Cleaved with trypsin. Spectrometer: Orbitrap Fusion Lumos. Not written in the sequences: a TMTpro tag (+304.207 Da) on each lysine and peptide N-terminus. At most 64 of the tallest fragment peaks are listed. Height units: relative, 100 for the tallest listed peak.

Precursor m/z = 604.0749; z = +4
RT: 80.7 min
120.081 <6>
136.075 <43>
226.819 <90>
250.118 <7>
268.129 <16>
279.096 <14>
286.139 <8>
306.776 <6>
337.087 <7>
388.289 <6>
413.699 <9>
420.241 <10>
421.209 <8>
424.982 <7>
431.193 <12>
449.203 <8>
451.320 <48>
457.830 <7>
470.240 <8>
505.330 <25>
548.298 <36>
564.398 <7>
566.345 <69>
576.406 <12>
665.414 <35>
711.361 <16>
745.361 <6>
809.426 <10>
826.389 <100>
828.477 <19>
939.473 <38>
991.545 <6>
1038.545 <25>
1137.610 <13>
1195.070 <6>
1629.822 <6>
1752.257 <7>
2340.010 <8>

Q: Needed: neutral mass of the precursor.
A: Neutral mass: 2412.270 Da; formula: (m/z − 1.00728) × 4.

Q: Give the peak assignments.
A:
m/z 451.320: y1 +K
m/z 566.345: y2 +D
m/z 665.414: y3 +V
m/z 828.477: y4 +Y
m/z 991.545: y5 +Y
m/z 420.241: b1 +D
m/z 548.298: b3 +GA
m/z 711.361: b4 +Y
m/z 826.389: b5 +D
m/z 939.473: b6 +L
m/z 1038.545: b7 +V
m/z 1137.610: b8 +V
m/z 268.129: int PST-18
m/z 279.096: int YD
m/z 286.139: int PST
m/z 449.203: int PSTY
m/z 136.075: imm. Y

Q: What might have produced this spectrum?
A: DGAYDLVVPSTYYVDK
ID confidence: almost certain
Next best: none